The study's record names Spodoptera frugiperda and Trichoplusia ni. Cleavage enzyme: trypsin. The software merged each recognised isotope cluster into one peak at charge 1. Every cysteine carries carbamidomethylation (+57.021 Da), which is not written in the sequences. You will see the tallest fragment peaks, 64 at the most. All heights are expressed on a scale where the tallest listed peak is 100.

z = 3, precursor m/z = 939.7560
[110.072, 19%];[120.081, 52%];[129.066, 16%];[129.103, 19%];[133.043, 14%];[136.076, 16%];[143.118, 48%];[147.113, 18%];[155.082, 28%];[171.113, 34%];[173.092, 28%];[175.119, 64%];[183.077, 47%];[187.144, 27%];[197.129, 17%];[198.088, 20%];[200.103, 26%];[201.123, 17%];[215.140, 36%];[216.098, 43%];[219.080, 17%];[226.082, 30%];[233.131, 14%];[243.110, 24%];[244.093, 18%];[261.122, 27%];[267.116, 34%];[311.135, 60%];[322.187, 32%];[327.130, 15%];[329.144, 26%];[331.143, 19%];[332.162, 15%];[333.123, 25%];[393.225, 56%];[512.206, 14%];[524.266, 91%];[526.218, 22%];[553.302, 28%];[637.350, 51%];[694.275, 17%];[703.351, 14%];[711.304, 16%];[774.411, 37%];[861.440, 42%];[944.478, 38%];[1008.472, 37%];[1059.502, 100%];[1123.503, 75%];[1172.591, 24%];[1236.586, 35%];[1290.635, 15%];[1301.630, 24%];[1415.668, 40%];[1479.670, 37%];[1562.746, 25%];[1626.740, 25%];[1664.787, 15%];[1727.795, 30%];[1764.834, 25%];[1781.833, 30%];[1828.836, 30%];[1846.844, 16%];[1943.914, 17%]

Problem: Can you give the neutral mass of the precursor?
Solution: 2816.246 Da, i.e. (m/z − 1.00728) × 3.

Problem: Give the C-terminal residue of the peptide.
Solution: Arginine [R].

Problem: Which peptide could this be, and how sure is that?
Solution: EAQNTNAM[Oxidation]LTTFNEIDM[Oxidation]SHIMAFR, very high

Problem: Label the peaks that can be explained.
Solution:
ion	m/z
immonium H	110.07
immonium F	120.08
a2	173.09
y1	175.12
b2-H2O	183.08
int LT-CO	187.14
int LT-H2O	197.13
int NT-H2O	198.09
int AQ	200.10
int LT	215.14
int NT	216.10
int AM[Oxidation]	219.08
int NE-H2O	226.08
int QN	243.11
int NE	244.09
b3-H2O	311.14
y2	322.19
b3	329.14
int AM[Oxidation]L	332.16
int NAM[Oxidation]	333.12
y3	393.23
y4	524.27
y5	637.35
b7-H2O	711.30
y6	774.41
y7	861.44
y8-CH4SO	944.48
y8	1008.47
y9-CH4SO	1059.50
y9	1123.50
y10-CH4SO	1172.59
y10	1236.59
y11-CH4SO	1301.63
y12-CH4SO	1415.67
y12	1479.67
y13-CH4SO	1562.75
y13	1626.74
y14	1727.80
y15-CH4SO	1764.83
y15	1828.84

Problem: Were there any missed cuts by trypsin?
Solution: None were missed.

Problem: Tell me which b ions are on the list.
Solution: b3.

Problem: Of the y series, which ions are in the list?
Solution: y1, y2, y3, y4, y5, y6, y7, y8, y9, y10, y12, y13, y14 and y15.

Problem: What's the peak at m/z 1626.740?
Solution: At m/z 1626.740: y13, corresponding to the last 13 residues (FNEIDMSHIMAFR), charge 1+.